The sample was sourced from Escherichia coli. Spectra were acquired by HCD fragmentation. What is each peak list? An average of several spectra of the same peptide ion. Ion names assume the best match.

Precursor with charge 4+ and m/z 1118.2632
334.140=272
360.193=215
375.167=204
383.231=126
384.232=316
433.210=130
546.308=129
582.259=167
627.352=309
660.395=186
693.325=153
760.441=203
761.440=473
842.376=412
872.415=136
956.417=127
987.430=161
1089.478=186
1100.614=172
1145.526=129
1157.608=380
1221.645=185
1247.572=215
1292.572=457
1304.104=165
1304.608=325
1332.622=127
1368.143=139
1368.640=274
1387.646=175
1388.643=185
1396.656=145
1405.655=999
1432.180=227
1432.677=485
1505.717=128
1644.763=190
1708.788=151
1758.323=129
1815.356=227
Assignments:
y5: 582.259
y7 +PY: 842.376
y8 +N: 956.417
b7: 872.415
b8 +D: 987.430
b10 +TG: 1145.526
b11 +F: 1292.572
b12 +I: 1405.655
b22++: 1247.572
b23++ +L: 1304.104
b24++ +G: 1332.622
b25++ +A: 1368.143
b26++ +G: 1396.656
b27++ +A: 1432.180
b28++ +F: 1505.717
b12-H2O: 1387.646
b12-NH3: 1388.643
internal GFE: 334.140
internal PYV: 360.193
internal NPY: 375.167
internal VGFE: 433.210
internal PYVGFE: 693.325
b23++ iso1: 1304.608
b25++ iso1: 1368.640
b27++ iso1: 1432.677
Top hit: LGWSQYHDTGFIPNNGPTHENQLGAGAFGGYQVNPYVGFEM
Reliability: very likely, 90%
Modified residues: none
Molecular formula: C203H281N53O61S
Intensity explained: 65%